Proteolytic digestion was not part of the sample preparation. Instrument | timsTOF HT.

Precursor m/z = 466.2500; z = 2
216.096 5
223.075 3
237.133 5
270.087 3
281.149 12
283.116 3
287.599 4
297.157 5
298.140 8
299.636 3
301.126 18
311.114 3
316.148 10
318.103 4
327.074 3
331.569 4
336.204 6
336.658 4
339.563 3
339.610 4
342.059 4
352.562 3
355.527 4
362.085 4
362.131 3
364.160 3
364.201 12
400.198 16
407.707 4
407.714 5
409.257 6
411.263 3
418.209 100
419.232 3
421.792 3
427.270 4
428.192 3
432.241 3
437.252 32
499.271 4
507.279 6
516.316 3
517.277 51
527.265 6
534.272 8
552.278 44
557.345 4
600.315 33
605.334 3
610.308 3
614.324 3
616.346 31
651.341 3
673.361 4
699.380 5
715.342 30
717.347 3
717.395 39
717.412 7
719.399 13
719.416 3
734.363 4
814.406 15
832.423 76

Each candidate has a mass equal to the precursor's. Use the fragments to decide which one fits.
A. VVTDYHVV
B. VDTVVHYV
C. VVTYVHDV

Pick B, VDTVVHYV.

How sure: confident
Peak assignments:
m/z 237.133: internal VH
m/z 281.149: y2
m/z 298.140: b3-H2O
m/z 316.148: b3
m/z 336.204: internal VVH
m/z 400.198: y3-H2O
m/z 407.707: b7^2
m/z 418.209: y3
m/z 437.252: internal TVVH
m/z 517.277: y4
m/z 616.346: y5
m/z 651.341: b6
m/z 699.380: y6-H2O
m/z 717.395: y6
m/z 814.406: b7
m/z 832.423: y7